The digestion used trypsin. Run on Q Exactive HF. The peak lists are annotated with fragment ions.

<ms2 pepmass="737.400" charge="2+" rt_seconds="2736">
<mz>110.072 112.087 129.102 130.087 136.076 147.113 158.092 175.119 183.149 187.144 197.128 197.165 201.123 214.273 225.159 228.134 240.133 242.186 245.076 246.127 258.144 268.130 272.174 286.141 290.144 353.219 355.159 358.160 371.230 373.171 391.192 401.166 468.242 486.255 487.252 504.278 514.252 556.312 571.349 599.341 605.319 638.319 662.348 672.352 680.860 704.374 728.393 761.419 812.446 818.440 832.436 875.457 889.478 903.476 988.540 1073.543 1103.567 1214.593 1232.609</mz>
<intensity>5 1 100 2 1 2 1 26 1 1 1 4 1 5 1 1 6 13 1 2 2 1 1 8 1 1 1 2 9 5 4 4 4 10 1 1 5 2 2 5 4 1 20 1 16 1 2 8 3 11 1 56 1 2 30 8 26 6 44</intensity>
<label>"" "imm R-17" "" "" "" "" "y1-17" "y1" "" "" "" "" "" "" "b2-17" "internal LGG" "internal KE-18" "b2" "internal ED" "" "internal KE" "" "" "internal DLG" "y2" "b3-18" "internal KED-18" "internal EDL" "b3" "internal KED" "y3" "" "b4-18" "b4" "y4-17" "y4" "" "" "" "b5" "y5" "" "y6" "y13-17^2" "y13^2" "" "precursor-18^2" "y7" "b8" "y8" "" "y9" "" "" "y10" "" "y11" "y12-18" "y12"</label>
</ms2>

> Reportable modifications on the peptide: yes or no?
No reportable modification.

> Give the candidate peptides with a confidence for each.
IKEDLGGVGTITDR
Estimated confidence: near certain, 99%

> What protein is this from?
Apple domain-containing protein (DPMN_062230, A0A9D4C9F4), residues 146 to 159.

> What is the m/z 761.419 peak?
The ion y7 gives the peak at m/z 761.419; it corresponds to the last 7 residues (VGTITDR), charge 1+.

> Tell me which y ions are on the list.
y1, y2, y3, y4, y5, y6, y7, y8, y9, y10, y11, y12 and y13.